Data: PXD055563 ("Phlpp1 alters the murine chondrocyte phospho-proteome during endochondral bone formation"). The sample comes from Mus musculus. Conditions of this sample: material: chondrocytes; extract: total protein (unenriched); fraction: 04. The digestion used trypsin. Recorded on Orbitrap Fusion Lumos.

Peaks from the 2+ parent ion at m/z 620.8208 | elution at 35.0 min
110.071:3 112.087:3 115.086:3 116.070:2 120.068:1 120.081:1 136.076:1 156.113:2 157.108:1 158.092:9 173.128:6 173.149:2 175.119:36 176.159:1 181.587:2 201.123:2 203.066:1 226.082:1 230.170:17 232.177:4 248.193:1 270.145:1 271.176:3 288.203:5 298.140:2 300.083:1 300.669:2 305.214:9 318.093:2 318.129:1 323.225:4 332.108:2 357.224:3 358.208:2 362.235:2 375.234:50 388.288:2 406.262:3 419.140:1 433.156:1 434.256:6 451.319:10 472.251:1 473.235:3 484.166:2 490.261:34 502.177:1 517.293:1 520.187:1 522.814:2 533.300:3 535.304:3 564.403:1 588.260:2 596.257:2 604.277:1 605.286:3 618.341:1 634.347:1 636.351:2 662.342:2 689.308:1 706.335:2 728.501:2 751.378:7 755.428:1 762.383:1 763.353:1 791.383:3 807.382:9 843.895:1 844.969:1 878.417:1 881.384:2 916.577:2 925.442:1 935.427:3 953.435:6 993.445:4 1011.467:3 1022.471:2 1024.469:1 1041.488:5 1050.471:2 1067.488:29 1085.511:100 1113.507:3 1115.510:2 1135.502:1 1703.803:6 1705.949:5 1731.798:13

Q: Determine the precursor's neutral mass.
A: The value is 1239.627 Da, the product of (m/z − 1.00728) and 2.

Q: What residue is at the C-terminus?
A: It is arginine (R).

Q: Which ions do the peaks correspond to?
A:
imm. R-NH3 112.087
y1-H2O 157.108
y1-NH3 158.092
y1 175.119
y2-NH3 271.176
y2 288.203
internal DDS-H2O 300.083
whole tag 305.214
internal DDS 318.093
internal TTD 318.129
internal TDD 332.108
y3-H2O 357.224
y3-NH3 358.208
y3 375.234
a1 406.262
internal TDDS 419.140
internal TTDD 433.156
b1 434.256
y4-H2O 472.251
y4-NH3 473.235
y4 490.261
b2-H2O 517.293
b2 535.304
y5-NH3 588.260
y5 605.286
b3-H2O 618.341
b3 636.351
y6-NH3 689.308
y6 706.335
b4 751.378
y7 807.382
a6 925.442
b6-H2O 935.427
b6 953.435

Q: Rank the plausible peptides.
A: [TMTpro]-ETTDDSLR
Match confidence: 0.99
Other possibilities: none

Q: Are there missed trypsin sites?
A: No missed sites.

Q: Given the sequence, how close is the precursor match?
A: The error is +0.2 ppm relative to the theoretical m/z of 620.8207.

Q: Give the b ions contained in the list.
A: b1, b2, b3, b4 and b6.